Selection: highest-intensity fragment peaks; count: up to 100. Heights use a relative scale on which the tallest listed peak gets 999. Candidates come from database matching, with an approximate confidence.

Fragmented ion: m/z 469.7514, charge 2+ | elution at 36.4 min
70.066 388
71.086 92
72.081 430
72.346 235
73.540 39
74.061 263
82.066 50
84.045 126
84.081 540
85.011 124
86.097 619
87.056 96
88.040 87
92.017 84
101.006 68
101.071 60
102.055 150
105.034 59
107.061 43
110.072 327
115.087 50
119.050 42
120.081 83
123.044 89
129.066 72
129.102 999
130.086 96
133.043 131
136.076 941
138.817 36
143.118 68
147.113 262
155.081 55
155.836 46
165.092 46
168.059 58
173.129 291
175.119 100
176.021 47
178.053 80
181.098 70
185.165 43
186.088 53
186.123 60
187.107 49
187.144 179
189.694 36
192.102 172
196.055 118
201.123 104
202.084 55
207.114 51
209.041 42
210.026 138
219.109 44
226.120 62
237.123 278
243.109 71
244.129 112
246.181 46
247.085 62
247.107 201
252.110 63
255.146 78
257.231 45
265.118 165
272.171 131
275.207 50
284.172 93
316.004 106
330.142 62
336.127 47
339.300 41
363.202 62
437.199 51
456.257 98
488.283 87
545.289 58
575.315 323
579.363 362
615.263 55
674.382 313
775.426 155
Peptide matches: {"YTVSGGQVK": 0.99}
Modified residues: none; Elemental formula: C41H67N11O14; Precursor error: +1.4 ppm; Intensity explained: 47%; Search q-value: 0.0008; Species: Drosophila melanogaster; Residues the ladder does not order: G5-Q7
Peak labels:
* 147.113 = y1
* 246.181 = y2
* 488.283 = y5
* 575.315 = y6
* 674.382 = y7
* 775.426 = y8
* 265.118 = b2
* 129.102 = y1-H2O
* 130.086 = y1-NH3
* 247.107 = b2-H2O
* 237.123 = a2
* 202.084 = int. SGG
* 226.120 = int. VSG-H2O
* 243.109 = int. GGQ
* 244.129 = int. VSG
* 330.142 = int. SGGQ
* 72.081 = immonium V
* 74.061 = immonium T
* 84.045 = immonium Q-NH3
* 84.081 = immonium K-NH3
* 101.071 = immonium Q
* 136.076 = immonium Y

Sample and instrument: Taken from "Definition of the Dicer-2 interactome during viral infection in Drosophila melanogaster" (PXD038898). The sample analysed here came from Drosophila melanogaster. The study maps in vivo protein partners of Dicer-2 in adult fruit flies by anti-GFP immunoprecipitation and mass spectrometry. Dicer-2 null flies complemented with wild-type, helicase-mutant or RNase III-mutant GFP::Dicer-2 were compared with control lines (wild-type and GFP-expressing) after mock (TRIS) or Drosophila C virus injection, in triplicate. Sample details: material: whole adult flies; extract: anti-GFP immunoprecipitate. The digest was prepared with trypsin. Instrument used: Q Exactive.